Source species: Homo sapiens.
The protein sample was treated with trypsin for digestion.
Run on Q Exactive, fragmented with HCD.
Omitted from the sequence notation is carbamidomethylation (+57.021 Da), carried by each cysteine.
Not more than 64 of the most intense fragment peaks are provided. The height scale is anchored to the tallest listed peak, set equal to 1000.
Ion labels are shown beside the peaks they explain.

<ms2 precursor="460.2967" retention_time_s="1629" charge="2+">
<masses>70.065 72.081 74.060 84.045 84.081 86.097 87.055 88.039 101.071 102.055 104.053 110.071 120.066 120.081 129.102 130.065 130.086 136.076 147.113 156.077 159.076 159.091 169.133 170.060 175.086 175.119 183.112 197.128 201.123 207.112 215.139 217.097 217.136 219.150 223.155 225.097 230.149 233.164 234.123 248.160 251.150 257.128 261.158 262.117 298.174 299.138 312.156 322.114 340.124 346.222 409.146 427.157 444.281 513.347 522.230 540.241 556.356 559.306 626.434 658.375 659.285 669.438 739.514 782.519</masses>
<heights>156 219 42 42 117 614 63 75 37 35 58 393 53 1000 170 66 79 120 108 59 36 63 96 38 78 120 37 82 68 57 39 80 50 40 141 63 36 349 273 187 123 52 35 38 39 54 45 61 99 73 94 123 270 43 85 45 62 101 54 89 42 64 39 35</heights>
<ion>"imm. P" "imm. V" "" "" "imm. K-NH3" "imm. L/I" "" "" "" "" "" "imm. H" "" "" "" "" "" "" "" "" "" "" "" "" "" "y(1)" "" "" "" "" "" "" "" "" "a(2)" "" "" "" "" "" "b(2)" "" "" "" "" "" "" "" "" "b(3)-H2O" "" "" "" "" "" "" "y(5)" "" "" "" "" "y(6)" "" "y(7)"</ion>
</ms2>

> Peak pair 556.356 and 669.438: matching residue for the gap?
gap=113.082; residue=leucine or isoleucine (L/I); residue mass=113.084

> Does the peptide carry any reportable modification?
Modifications to report: none.

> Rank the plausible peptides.
HLIPKGVR (secure, 98%)